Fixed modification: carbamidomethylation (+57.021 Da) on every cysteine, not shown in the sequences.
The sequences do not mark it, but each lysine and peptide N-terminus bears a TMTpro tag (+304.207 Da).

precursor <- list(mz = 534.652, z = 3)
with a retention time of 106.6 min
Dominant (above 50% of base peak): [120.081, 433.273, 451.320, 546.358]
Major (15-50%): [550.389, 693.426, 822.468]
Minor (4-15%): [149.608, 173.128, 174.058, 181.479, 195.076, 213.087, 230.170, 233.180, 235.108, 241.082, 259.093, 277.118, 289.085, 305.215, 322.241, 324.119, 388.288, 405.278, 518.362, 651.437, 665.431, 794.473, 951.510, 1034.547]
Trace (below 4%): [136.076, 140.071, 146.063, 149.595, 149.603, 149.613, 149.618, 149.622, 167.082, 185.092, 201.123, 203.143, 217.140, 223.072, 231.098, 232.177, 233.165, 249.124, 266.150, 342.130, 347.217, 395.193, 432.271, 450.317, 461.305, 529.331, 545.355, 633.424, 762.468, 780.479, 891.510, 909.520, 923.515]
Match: QLFEETVK
Assignment confidence: secure
Modifications: only the fixed ones; Share of listed intensity explained: 82%; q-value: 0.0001; Precursor neutral mass: 1600.934 Da; Order taken from the database: none
Labelled peaks: 120.081 Imm-F; 173.128 internal TV-28; 201.123 internal TV; 213.087 internal ET-18; 231.098 internal ET; 241.082 internal EE-18; 249.124 internal FE-28; 259.093 internal EE; 277.118 internal FE; 305.215 intact tag; 405.278 a1; 433.273 b1; 451.320 y1; 518.362 a2; 529.331 b2-17; 546.358 b2; 550.389 y2; 633.424 y3-18; 651.437 y3; 665.431 a3; 693.426 b3; 762.468 y4-18; 780.479 y4; 794.473 a4; 822.468 b4; 891.510 y5-18; 909.520 y5; 923.515 a5; 951.510 b5; 1034.547 b6-18

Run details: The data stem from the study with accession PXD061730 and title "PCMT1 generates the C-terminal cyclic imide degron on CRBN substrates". The study's record names Homo sapiens and Mus musculus. The protein sample was treated with trypsin for digestion. The instrument in this experiment was Orbitrap Eclipse; ions were fragmented by HCD.